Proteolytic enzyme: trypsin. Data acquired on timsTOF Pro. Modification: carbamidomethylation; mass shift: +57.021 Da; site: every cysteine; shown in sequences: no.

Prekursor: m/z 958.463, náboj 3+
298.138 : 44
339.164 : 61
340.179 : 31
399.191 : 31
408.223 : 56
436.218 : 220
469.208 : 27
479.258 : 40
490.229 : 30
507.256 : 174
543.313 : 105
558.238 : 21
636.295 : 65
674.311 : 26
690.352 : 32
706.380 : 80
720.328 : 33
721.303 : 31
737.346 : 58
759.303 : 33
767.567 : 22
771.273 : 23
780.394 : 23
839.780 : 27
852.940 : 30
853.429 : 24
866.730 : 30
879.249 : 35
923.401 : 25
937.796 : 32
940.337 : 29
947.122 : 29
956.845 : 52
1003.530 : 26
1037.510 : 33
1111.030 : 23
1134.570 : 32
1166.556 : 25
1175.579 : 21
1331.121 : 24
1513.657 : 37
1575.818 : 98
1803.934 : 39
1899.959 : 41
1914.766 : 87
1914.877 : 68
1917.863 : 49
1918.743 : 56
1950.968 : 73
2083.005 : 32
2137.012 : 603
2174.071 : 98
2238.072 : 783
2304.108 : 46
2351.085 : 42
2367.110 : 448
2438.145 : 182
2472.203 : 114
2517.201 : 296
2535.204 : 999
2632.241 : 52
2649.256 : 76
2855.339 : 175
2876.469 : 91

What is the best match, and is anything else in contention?
1. (pyro)-QLNPAETGEM(ox)VEGDRLEWLYGPLEK	very high

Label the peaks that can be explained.
2535.204 -> y22, 2238.072 -> y19, 2137.012 -> y18, 2367.110 -> y20, 2517.201 -> y22-H2O, 436.218 -> b4, 2438.145 -> y21, 507.256 -> b5, 543.313 -> y5, 1575.818 -> y13, 2174.071 -> y19-CH4SO, 706.380 -> y6, 2649.256 -> y23, 1950.968 -> y16, 636.295 -> b6, 339.164 -> b3, 737.346 -> b7, 408.223 -> a4, 2632.241 -> y23-NH3, 298.138 -> internal-PAE, 479.258 -> a5, 1803.934 -> y15, 720.328 -> b7-NH3, 1134.570 -> y9, 490.229 -> b5-NH3, 852.940 -> y14 2+, 923.401 -> b9, 1111.030 -> y19-NH3 2+

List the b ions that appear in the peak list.
b3, b4, b5, b6, b7 and b9.

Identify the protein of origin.
C1 inhibitor (c1 Inh, Q70W32, Oncorhynchus mykiss), residues 157 to 181; number of other genes with the same peptide: 2.

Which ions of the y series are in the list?
y5, y6, y9, y13, y14, y15, y16, y18, y19, y20, y21, y22 and y23.